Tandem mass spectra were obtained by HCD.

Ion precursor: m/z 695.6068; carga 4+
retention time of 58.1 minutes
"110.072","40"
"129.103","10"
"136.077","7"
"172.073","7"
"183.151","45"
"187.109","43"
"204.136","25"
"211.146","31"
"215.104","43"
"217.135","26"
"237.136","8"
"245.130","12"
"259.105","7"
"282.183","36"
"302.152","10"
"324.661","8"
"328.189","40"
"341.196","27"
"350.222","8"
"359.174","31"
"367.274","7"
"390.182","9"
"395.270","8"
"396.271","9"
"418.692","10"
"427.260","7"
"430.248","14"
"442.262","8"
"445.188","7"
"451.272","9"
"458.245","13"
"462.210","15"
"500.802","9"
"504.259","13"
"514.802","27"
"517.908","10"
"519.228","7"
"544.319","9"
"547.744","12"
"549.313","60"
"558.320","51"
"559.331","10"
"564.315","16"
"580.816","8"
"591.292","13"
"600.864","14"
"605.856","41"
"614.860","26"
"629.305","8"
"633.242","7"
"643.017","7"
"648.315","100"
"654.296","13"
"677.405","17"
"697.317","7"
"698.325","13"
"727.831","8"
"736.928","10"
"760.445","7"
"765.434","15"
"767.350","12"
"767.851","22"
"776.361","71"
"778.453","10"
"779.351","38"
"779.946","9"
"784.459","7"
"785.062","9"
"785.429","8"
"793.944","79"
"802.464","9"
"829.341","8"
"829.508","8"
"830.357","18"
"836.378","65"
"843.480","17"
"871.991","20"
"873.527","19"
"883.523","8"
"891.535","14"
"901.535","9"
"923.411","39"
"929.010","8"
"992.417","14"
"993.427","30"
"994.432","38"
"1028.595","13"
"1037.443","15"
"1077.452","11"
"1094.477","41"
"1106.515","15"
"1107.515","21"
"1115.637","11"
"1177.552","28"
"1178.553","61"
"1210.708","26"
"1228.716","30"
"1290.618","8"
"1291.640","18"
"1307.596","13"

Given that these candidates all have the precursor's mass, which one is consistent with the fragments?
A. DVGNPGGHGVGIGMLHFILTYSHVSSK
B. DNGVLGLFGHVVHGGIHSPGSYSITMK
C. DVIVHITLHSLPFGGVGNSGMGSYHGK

C, that is, DVIVHITLHSLPFGGVGNSGMGSYHGK.

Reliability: 90%
Matched peaks:
ion	m/z
H immonium	110.072
y(1)-18	129.103
Y immonium	136.077
int(GN)	172.073
int(LP-28)	183.151
a(2)	187.109
y(2)	204.136
int(LP)	211.146
b(2)	215.104
int(PF-28)	217.135
int(VH)	237.136
int(PF)	245.130
int(GNS)	259.105
int(PFG)	302.152
y(6)(2+)	324.661
b(3)	328.189
y(3)	341.196
int(IVH)	350.222
int(PFGG)	359.174
y(7)(2+)	390.182
y(8)(2+)	418.692
b(4)	427.260
int(GSYH)	445.188
int(VHIT)	451.272
int(PFGGV)	458.245
y(9)(2+)	462.210
y(4)	504.259
b(9)(2+)	514.802
y(16)(3+)	517.908
y(10)(2+)	519.228
y(11)(2+)	547.744
b(10)-18(2+)	549.313
b(10)(2+)	558.320
b(5)	564.315
y(5)	591.292
b(11)-18(2+)	605.856
b(11)(2+)	614.860
y(6)	648.315
y(14)(2+)	654.296
b(6)	677.405
y(15)(2+)	727.831
b(13)(2+)	736.928
b(7)-18	760.445
b(14)(2+)	765.434
y(16)-18(2+)	767.350
y(16)-17(2+)	767.851
y(16)(2+)	776.361
b(7)	778.453
y(7)	779.351
y(23)(3+)	785.062
b(15)(2+)	793.944
y(8)	836.378
b(16)(2+)	843.480
b(17)(2+)	871.991
b(8)-18	873.527
b(8)	891.535
y(9)	923.411
b(18)(2+)	929.010
b(9)	1028.595
y(11)-17	1077.452
y(11)	1094.477
b(10)	1115.637
b(11)-18	1210.708
b(11)	1228.716
y(14)	1307.596